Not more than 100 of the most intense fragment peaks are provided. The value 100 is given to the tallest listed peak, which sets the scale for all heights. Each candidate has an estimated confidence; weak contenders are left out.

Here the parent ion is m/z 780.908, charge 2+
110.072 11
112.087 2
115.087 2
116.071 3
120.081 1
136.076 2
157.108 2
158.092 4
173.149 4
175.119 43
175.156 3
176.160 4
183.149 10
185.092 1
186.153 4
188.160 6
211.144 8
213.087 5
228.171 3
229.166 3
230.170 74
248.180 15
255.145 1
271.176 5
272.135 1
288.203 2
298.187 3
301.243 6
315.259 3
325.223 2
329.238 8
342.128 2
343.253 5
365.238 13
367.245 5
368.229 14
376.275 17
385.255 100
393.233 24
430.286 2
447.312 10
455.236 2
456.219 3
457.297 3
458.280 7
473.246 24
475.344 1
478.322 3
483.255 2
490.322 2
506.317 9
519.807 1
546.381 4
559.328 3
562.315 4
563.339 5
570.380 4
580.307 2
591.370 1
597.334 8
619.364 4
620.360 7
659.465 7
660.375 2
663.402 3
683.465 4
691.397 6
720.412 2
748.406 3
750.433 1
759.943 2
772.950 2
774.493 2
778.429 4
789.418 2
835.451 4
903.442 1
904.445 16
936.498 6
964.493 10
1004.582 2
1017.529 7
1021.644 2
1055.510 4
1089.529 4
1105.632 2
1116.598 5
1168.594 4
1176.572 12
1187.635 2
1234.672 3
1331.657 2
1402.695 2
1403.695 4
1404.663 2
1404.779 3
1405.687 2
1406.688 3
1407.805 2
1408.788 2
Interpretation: [TMT6plex]-YLGGASGEPDPLR
Reliability: 99%
PTMs: a TMT 6/10/11-plex tag on the N-terminus
Formula: C66[13C]4H110N17[15N]O22
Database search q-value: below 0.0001
Protein match: NADH dehydrogenase [ubiquinone] 1 beta subcomplex subunit 7 (NDUFB7, F6QMH7)
Protein's organism: Equus caballus
Order not shown by the fragments: P9-D10
Peak assignments: 112.087 (Imm-R-NH3); 136.076 (Imm-Y); 157.108 (y1-H2O); 158.092 (y1-NH3); 175.119 (y1); 183.149 (internal PL-CO); 185.092 (internal PD-CO); 211.144 (internal PL); 213.087 (internal PD); 230.170 (cleaved tag); 271.176 (y2-NH3); 288.203 (y2); 342.128 (internal EPD); 365.238 (a1); 367.245 (y3-H2O); 368.229 (y3-NH3); 385.255 (y3); 393.233 (b1); 478.322 (a2); 483.255 (y4-NH3); 506.317 (b2); 563.339 (b3); 580.307 (y5-NH3); 597.334 (y5); 620.360 (b4); 663.402 (a5); 691.397 (b5); 750.433 (a6); 778.429 (b6); 835.451 (b7); 936.498 (a8); 964.493 (b8); 1055.510 (y11); 1168.594 (y12); 1176.572 (b10)

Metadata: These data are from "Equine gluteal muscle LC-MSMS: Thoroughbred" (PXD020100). The material is from Equus caballus. Conditions of this sample: strain: Thoroughbred; material: gluteus medius muscle; mixed groups: 5 RER-susceptible and 5 control horses in one TMT11 multiplex. The digestion used trypsin. Spectrometer: Q Exactive HF.